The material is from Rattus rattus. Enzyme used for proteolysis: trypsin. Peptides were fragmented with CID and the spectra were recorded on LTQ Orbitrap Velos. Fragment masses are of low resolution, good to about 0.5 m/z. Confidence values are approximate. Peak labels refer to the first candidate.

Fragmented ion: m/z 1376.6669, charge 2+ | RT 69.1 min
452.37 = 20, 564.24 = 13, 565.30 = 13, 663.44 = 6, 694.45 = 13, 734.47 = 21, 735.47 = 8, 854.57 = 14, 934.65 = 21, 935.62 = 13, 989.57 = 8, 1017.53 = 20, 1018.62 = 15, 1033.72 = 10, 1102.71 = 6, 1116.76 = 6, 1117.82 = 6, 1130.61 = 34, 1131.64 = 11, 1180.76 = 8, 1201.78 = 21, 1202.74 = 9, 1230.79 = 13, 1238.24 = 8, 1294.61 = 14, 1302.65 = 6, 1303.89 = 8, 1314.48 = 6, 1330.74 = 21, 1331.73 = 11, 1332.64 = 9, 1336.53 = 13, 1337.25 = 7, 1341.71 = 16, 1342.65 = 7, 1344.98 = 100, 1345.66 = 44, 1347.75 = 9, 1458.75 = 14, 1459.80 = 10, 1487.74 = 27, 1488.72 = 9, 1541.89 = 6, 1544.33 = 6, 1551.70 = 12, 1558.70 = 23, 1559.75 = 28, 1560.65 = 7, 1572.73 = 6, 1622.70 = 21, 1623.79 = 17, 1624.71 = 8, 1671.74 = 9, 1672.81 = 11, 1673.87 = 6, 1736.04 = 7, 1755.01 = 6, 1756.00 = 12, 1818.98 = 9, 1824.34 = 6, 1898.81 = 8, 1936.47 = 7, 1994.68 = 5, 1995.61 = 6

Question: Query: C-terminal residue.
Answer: That is arginine (R).

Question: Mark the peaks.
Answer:
y5	564.24
y6	663.44
y7	734.47
y9	934.65
y10	1033.72
y11	1180.76
y12	1294.61
y14	1551.70
y15	1622.70
y16	1736.04
y17	1898.81
b1	452.37
b2	565.30
b3	694.45
b4	854.57
b5	1017.53
b6	1130.61
b7	1201.78
b8	1330.74
b9	1458.75
b10	1572.73
b12	1818.98
a5	989.57
a6	1102.71
a8	1302.65
y7 iso1	735.47
y9 iso1	935.62
b5 iso1	1018.62
b6 iso1	1131.64
b7 iso1	1202.74
b8 iso1	1331.73
b9 iso1	1459.80
y15 iso1	1623.79

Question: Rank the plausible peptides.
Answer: (itraq8)-FIEC(cam)YIAEQNM(ox)VSIAVGC(cam)ATR (firm)

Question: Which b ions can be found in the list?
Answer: b1, b2, b3, b4, b5, b6, b7, b8, b9, b10 and b12.

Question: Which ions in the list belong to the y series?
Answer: y5, y6, y7, y9, y10, y11, y12, y14, y15, y16 and y17.

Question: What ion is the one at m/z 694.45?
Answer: m/z 694.45 is due to b3, that is, the first 3 residues (FIE), charge 1+.

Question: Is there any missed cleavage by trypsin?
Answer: No site was missed.